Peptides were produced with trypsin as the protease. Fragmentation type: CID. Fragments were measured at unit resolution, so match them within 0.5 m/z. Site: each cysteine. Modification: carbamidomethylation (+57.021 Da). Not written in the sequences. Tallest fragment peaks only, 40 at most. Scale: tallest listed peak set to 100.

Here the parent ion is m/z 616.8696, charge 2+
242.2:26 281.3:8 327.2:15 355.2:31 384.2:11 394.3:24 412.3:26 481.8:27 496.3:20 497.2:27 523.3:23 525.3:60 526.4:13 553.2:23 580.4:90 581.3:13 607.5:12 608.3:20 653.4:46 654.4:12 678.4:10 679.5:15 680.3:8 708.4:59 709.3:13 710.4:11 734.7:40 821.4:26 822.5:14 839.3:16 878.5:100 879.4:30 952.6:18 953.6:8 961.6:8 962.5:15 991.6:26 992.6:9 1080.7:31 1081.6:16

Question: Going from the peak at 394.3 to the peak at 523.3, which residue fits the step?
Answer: Taking the difference yields 129.0, in agreement with glutamate (E), residue mass 129.0.

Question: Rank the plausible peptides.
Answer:
1) GAILGIQGEIQK(+6): 99%

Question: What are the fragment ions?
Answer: 242.2 b3, 281.3 y2, 327.2 a4, 355.2 b4, 384.2 a5, 394.3 y3, 412.3 b5, 496.3 y9^2+, 523.3 y4, 525.3 b6, 526.4 b6 isotope, 580.4 y5, 581.3 y5 isotope, 653.4 b7, 654.4 b7 isotope, 708.4 y6, 709.3 y6 isotope, 710.4 b8, 821.4 y7, 839.3 b9, 878.5 y8, 879.4 y8 isotope, 952.6 b10, 953.6 b10 isotope, 991.6 y9, 992.6 y9 isotope, 1080.7 b11, 1081.6 b11 isotope

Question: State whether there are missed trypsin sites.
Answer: No site was missed.